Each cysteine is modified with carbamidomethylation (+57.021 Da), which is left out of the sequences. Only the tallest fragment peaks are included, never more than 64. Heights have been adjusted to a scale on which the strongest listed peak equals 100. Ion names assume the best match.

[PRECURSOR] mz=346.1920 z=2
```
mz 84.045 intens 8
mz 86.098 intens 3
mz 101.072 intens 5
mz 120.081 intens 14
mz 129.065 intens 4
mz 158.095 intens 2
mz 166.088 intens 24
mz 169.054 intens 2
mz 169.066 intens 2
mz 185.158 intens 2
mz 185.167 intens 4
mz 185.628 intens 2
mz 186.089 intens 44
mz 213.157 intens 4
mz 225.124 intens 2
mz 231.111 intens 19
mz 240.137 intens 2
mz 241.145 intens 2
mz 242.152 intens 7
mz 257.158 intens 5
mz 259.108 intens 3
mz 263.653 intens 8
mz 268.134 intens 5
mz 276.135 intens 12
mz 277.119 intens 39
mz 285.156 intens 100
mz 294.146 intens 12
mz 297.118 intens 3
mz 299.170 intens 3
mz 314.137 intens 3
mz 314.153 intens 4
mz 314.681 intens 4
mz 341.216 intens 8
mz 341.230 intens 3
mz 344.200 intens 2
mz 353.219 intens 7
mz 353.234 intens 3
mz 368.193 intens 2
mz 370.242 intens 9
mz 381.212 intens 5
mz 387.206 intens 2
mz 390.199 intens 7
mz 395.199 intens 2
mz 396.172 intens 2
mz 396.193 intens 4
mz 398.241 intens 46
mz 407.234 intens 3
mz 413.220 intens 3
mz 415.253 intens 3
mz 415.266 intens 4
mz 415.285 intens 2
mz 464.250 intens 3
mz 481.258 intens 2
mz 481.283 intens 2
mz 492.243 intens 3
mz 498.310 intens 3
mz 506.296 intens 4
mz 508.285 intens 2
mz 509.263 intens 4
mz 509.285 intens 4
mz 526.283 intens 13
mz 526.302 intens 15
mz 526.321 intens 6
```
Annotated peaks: 86.098 L/I immonium | 101.072 a2 | 129.065 b2 | 158.095 a3 | 186.089 b3 | 276.135 y2-H2O | 277.119 y2-NH3 | 294.146 y2 | 299.170 b4 | 341.216 int(AGLV) | 370.242 a5 | 398.241 b5 | 506.296 y4
Rank 1: GAGLVM[Oxidation]K, probability 65%

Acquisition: Sampled organism(s): Homo sapiens. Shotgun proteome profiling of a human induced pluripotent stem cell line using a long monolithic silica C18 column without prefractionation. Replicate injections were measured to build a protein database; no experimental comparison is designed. Sample details: material: induced pluripotent stem cells; strain: 32R1-P32. The enzyme used for digestion was trypsin. The mass spectrometer used for acquisition was TripleTOF 5600.